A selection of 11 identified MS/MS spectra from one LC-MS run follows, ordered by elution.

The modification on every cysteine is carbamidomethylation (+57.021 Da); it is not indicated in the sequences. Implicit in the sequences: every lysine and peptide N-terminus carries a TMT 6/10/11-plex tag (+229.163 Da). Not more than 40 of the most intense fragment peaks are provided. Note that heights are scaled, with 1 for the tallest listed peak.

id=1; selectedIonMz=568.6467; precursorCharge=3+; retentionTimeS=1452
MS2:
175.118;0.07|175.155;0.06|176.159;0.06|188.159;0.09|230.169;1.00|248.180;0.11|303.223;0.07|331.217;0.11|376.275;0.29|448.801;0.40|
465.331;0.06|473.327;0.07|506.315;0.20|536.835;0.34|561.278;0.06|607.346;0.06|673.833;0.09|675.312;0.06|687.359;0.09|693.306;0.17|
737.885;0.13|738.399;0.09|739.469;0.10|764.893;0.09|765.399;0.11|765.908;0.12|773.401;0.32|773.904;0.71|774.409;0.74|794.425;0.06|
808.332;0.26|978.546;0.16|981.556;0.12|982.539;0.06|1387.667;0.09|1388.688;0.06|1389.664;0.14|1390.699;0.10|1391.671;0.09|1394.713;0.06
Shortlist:
1) TCSDDYKK - firm
Mass error: +0.8 ppm
Share of listed intensity explained: 37%
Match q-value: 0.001
Ion assignments: intact tag = 230.17; y(3)++ = 448.80; y(1) = 376.28; b(5) = 808.33; y(4)++ = 506.32; b(4) = 693.31; b(1) = 331.22; y(7)++ = 687.36; a(1) = 303.22; y(6)++ = 607.35

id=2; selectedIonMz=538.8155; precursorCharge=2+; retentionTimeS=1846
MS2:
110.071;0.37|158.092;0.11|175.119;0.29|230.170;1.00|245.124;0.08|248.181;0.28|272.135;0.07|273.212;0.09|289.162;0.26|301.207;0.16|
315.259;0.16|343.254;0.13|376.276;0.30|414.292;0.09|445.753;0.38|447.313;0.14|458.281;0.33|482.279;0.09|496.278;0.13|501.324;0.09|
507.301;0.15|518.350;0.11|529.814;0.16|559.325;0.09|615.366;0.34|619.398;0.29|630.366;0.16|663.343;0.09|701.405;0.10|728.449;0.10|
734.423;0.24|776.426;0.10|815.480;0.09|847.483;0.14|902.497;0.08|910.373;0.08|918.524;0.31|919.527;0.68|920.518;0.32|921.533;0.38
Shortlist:
1) ALSNLSSR - firm
Mass error: -2.2 ppm
Share of listed intensity explained: 32%
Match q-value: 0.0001
Ion assignments: intact tag = 230.17; b(4) = 615.37; y(1) = 175.12; b(1) = 301.21; parent-H2O++ = 529.81; y(1)-NH3 = 158.09; b(5) = 728.45; y(7) = 776.43; b(2) = 414.29; b(3) = 501.32; a(1) = 273.21; y(6) = 663.34; b(6) = 815.48; y(2)-NH3 = 245.12

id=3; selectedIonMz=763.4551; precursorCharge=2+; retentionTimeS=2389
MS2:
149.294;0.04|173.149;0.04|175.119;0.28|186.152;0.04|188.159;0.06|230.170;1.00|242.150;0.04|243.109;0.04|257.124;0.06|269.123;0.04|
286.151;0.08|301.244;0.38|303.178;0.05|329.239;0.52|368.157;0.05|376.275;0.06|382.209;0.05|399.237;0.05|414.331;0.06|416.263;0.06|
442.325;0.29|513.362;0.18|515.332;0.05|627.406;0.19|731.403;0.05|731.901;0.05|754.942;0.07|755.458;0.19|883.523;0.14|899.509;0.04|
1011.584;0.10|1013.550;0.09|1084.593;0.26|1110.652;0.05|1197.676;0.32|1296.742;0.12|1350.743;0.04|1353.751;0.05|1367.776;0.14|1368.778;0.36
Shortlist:
1) VIANQQQVLQR - firm
Mass error: +1.1 ppm
Share of listed intensity explained: 80%
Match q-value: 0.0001
Ion assignments: intact tag = 230.17; b(1) = 329.24; a(1) = 301.24; y(10) = 1197.68; b(2) = 442.33; y(1) = 175.12; y(9) = 1084.59; b(4) = 627.41; b(5) = 755.46; b(3) = 513.36; b(6) = 883.52; b(7) = 1011.58; y(8) = 1013.55; y(2)-NH3 = 286.15; parent-NH3++ = 754.94; a(2) = 414.33; internal QQ = 257.12; y(3) = 416.26; b(8) = 1110.65; y(3)-NH3 = 399.24; y(2) = 303.18; y(4) = 515.33; internal LQ = 242.15; internal NQ = 243.11; y(7) = 899.51

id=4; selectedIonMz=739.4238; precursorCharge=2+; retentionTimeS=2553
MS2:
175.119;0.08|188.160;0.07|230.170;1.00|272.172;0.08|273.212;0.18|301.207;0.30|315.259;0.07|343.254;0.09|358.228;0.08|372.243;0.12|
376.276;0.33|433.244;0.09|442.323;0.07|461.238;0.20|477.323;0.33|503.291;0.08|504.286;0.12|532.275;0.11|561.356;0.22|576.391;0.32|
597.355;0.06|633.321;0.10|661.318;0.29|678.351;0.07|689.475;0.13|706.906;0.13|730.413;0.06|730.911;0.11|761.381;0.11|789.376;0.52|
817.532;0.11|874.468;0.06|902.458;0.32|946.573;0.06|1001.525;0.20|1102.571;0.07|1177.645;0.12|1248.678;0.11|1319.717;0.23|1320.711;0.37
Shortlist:
1) ACAEQIVTK - firm
Mass error: -3.1 ppm
Share of listed intensity explained: 71%
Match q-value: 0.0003
Ion assignments: intact tag = 230.17; b(5) = 789.38; y(1) = 376.28; y(2) = 477.32; b(6) = 902.46; y(3) = 576.39; b(1) = 301.21; b(4) = 661.32; b(7) = 1001.53; b(2) = 461.24; a(1) = 273.21; y(4) = 689.48; y(8) = 1177.65; y(5) = 817.53; parent-NH3++ = 730.91; b(3) = 532.28; a(5) = 761.38; a(4) = 633.32; a(2) = 433.24; b(8) = 1102.57; y(6) = 946.57; a(6) = 874.47

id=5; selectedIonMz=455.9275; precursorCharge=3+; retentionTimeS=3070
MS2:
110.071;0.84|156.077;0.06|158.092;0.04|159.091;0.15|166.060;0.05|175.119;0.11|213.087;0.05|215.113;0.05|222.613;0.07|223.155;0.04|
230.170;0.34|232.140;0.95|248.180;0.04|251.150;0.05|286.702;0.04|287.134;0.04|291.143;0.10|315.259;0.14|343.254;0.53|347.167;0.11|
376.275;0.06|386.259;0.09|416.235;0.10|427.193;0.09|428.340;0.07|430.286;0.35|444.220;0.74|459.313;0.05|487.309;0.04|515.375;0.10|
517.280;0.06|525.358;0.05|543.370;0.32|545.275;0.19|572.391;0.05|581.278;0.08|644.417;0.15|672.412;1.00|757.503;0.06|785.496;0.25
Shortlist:
1) LSIELHPDGR - firm
Mass error: -0.6 ppm
Share of listed intensity explained: 86%
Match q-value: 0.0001
Ion assignments: b(4) = 672.41; y(2) = 232.14; H immonium = 110.07; y(4) = 444.22; b(1) = 343.25; b(2) = 430.29; intact tag = 230.17; b(3) = 543.37; b(5) = 785.50; a(4) = 644.42; a(1) = 315.26; y(3) = 347.17; y(1) = 175.12; a(3) = 515.38; y(5)++ = 291.14; y(4)-NH3 = 427.19; y(5) = 581.28; y(4)++ = 222.61; a(5) = 757.50; internal LH = 251.15; internal PD = 213.09; b(3)-H2O = 525.36; y(2)-NH3 = 215.11; y(1)-NH3 = 158.09; internal LH-CO = 223.16

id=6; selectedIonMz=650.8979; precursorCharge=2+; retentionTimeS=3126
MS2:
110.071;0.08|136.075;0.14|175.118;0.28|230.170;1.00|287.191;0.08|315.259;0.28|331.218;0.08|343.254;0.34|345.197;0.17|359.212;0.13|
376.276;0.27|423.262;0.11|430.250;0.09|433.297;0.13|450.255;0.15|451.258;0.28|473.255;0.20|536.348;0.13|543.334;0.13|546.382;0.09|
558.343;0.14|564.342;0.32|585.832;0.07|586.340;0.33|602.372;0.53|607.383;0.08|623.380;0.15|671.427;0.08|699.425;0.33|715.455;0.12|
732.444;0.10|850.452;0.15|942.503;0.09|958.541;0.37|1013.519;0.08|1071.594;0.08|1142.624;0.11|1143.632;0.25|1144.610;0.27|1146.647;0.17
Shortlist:
1) DQLLPEK - good
Mass error: +0.7 ppm
Share of listed intensity explained: 40%
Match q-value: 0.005
Ion assignments: intact tag = 230.17; y(3) = 602.37; b(3) = 586.34; b(4) = 699.43; y(1) = 376.28; b(2) = 473.26; b(1) = 345.20; a(3) = 558.34; y(4) = 715.46; a(4) = 671.43
Probable second peptide in the scan: EAIYSGYIR, 2+, precursor 650.86. Ions: y(1) = 175.12; b(2) = 430.25; b(3) = 543.33; b(6) = 850.45; y(8) = 942.50; b(7) = 1013.52

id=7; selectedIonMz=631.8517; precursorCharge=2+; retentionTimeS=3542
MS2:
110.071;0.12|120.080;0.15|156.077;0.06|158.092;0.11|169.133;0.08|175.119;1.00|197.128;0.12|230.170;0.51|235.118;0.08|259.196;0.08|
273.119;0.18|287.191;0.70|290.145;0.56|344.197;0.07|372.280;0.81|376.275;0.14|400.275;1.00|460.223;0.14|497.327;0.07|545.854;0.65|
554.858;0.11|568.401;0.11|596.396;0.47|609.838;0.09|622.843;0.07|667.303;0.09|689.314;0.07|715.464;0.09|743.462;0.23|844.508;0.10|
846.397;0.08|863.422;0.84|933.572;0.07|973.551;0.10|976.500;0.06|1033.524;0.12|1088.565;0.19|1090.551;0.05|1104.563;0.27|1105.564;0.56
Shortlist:
1) GIPVFTEDR - firm
Mass error: +1.5 ppm
Share of listed intensity explained: 74%
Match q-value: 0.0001
Ion assignments: b(2) = 400.28; y(1) = 175.12; y(7) = 863.42; a(2) = 372.28; b(1) = 287.19; y(2) = 290.15; intact tag = 230.17; b(4) = 596.40; b(5) = 743.46; y(2)-NH3 = 273.12; F immonium = 120.08; internal PV = 197.13; a(4) = 568.40; y(1)-NH3 = 158.09; b(6) = 844.51; b(7) = 973.55; a(5) = 715.46; y(5) = 667.30; a(1) = 259.20; internal PV-CO = 169.13; y(7)-NH3 = 846.40; parent-H2O++ = 622.84; internal PVF = 344.20; b(3) = 497.33; internal PVFTED = 689.31; y(8) = 976.50

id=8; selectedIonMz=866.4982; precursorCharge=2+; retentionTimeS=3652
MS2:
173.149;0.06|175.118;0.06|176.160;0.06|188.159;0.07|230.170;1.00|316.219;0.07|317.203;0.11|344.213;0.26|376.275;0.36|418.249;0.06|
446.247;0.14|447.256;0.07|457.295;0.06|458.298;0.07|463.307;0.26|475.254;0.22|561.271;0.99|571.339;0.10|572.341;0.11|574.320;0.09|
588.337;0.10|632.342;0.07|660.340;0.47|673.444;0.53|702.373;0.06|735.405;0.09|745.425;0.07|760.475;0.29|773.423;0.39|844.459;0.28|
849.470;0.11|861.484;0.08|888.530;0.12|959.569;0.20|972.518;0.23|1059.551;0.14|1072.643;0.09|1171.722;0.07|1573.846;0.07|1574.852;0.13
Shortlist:
1) SEDVLAQSPLSK - firm
Mass error: -0.1 ppm
Share of listed intensity explained: 74%
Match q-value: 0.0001
Ion assignments: intact tag = 230.17; b(3) = 561.27; y(4) = 673.44; b(4) = 660.34; b(5) = 773.42; y(1) = 376.28; y(5) = 760.48; b(6) = 844.46; y(2) = 463.31; b(7) = 972.52; y(7) = 959.57; b(8) = 1059.55; b(2) = 446.25; y(6) = 888.53; b(1) = 317.20; y(9) = 1171.72; a(5) = 745.43; a(4) = 632.34; a(2) = 418.25

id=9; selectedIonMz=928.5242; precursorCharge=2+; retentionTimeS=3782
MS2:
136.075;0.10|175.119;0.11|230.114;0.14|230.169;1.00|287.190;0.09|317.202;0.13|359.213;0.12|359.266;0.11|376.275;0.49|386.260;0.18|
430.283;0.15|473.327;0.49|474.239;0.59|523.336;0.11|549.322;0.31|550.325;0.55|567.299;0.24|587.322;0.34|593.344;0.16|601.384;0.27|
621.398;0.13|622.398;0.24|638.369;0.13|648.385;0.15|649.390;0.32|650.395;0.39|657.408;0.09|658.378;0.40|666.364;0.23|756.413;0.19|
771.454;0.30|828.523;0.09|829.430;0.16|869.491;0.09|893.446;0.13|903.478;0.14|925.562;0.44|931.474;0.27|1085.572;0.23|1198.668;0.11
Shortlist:
1) EDLALCPGLGPQK - firm
Mass error: +3.2 ppm
Share of listed intensity explained: 42%
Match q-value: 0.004
Ion assignments: intact tag = 230.17; b(2) = 474.24; y(1) = 376.28; y(7) = 925.56; b(3) = 587.32; b(5) = 771.45; b(6) = 931.47; y(3) = 601.38; a(6) = 903.48; b(1) = 359.21; y(9) = 1198.67; y(6) = 828.52

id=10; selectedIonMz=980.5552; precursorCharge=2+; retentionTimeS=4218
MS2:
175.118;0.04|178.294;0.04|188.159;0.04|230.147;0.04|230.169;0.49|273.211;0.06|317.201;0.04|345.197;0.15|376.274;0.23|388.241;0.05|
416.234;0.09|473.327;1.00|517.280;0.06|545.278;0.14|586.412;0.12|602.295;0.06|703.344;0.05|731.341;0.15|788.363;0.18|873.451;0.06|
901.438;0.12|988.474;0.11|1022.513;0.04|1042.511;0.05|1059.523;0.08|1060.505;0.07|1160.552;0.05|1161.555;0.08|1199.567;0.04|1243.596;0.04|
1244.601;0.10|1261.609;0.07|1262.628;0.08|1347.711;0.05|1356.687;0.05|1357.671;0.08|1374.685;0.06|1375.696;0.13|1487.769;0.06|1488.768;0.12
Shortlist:
1) DAEGEGLSATTLLPK - firm
Mass error: +1.4 ppm
Share of listed intensity explained: 77%
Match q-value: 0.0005
Ion assignments: y(2) = 473.33; intact tag = 230.17; y(1) = 376.27; b(6) = 788.36; b(5) = 731.34; b(1) = 345.20; b(3) = 545.28; b(7) = 901.44; y(3) = 586.41; b(8) = 988.47; b(2) = 416.23; b(9) = 1059.52; b(11) = 1261.61; a(7) = 873.45; b(13) = 1487.77; a(3) = 517.28; b(12) = 1374.69; b(4) = 602.30; a(2) = 388.24; b(10) = 1160.55; b(12)-H2O = 1356.69; a(5) = 703.34; b(11)-H2O = 1243.60; a(1) = 317.20

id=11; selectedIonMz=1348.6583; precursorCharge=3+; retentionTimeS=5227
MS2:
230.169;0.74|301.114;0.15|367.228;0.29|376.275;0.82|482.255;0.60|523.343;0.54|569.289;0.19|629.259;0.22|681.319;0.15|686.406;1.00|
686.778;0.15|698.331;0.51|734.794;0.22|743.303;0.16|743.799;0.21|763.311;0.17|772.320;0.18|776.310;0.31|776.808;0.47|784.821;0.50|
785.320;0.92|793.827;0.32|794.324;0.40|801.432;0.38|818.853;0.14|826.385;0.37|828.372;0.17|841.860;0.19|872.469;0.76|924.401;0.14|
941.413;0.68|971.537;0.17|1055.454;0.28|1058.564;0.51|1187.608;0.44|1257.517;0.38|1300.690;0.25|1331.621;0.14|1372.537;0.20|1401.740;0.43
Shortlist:
1) HDSEQDNSDNNTIFVQGLGENVTIESVADYFK - firm
Mass error: +2.3 ppm
Share of listed intensity explained: 85%
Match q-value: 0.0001
Ion assignments: y(3) = 686.41; b(12)-NH3++ = 785.32; y(1) = 376.28; y(5) = 872.47; intact tag = 230.17; b(6) = 941.41; b(2) = 482.26; y(2) = 523.34; b(4) = 698.33; y(7) = 1058.56; b(12)-H2O++ = 784.82; y(8) = 1187.61; y(10) = 1401.74; b(12)++ 13C = 794.32; b(9) = 1257.52; y(4) = 801.43; b(5) = 826.39; b(12)++ = 793.83; b(1) = 367.23; b(7) = 1055.45; y(9) = 1300.69; b(11)-NH3++ = 734.79; b(9)++ = 629.26; b(11)++ 13C = 743.80; b(13)-NH3++ = 841.86; b(3) = 569.29; y(6) = 971.54; b(11)++ = 743.30; internal GEN = 301.11

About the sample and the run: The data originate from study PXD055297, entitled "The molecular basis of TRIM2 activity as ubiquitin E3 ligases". The study's record names Homo sapiens and Mus musculus. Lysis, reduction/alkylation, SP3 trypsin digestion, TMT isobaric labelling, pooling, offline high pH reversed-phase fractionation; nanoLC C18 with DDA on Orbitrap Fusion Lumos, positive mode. Sample details: method: TMT isobaric labelling, high pH reversed-phase fractionation, nanoLC-MS/MS DDA; fraction: fraction 11. Proteins were digested with trypsin. The technique used to fragment the peptides was HCD.